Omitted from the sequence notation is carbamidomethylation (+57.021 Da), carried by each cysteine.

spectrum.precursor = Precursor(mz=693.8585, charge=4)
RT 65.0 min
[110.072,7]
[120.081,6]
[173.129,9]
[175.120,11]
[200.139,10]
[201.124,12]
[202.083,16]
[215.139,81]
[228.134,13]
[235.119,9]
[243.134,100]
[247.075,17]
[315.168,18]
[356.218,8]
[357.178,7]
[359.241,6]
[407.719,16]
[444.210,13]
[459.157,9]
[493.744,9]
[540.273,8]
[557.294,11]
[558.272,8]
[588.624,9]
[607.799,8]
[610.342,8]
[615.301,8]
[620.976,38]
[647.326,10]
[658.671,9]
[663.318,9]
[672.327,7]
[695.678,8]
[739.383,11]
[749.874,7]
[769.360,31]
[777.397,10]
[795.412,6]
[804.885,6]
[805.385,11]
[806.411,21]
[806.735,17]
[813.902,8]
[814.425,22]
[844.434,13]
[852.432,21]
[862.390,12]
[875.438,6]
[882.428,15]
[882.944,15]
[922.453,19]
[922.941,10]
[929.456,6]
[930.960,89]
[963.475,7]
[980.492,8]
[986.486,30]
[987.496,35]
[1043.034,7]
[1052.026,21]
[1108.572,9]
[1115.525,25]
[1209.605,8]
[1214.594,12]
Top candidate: LELSNLEIPHQGVQVEGDGFNHAIR - very strong
Elemental formula: C121H190N36O39
Calculated monoisotopic mass: 2771.3991 Da
Precursor error: +2.1 ppm
Backbone bonds with an ion: 18 of 24
Protein match: Mediator of RNA polymerase II transcription subunit 14 (Med14, A2ABV5)
Position in protein: 665-689
Measured neutral mass: 2771.405 Da
Order not fixed by the main ion series: L1-E2, G12-Q14, G19-F20, N21-H22, A23-I24
Matched peaks:
* 110.072 = imm. H
* 120.081 = imm. F
* 173.129 = int(LS-CO)
* 175.120 = y1
* 200.139 = int(NL-CO)
* 201.124 = int(LS)
* 202.083 = int(SN)
* 215.139 = a2
* 228.134 = int(NL)
* 235.119 = int(PH)
* 243.134 = b2
* 315.168 = int(LSN)
* 356.218 = b3
* 357.178 = int(NLE)
* 359.241 = y3
* 407.719 = y7 2+
* 444.210 = int(ELSN)
* 493.744 = y9 2+
* 540.273 = b5-NH3
* 557.294 = b5
* 558.272 = y10 2+
* 588.624 = y16 3+
* 607.799 = y11 2+
* 610.342 = y5
* 620.976 = y17 3+
* 647.326 = int(PHQGVQ)
* 658.671 = y18 3+
* 663.318 = y12-NH3 2+
* 739.383 = y20 3+
* 749.874 = y14 2+
* 777.397 = y21 3+
* 805.385 = b22 3+
* 806.411 = y22 3+
* 813.902 = y15 2+
* 814.425 = y7
* 882.428 = y16 2+
* 922.453 = y17-NH3 2+
* 929.456 = y8
* 930.960 = y17 2+
* 986.486 = y9
* 987.496 = y18 2+
* 1052.026 = y19 2+
* 1108.572 = y20 2+
* 1115.525 = y10
* 1214.594 = y11

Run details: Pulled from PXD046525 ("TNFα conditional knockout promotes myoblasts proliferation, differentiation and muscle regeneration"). Sample from Mus musculus. Recorded for this sample: material: primary myoblasts; genotype: floxed control (Tnf flox); time: 2 days differentiation; extract: nuclear protein fraction. Peptides were produced with trypsin as the protease. Measured on Orbitrap Exploris 480 (HCD).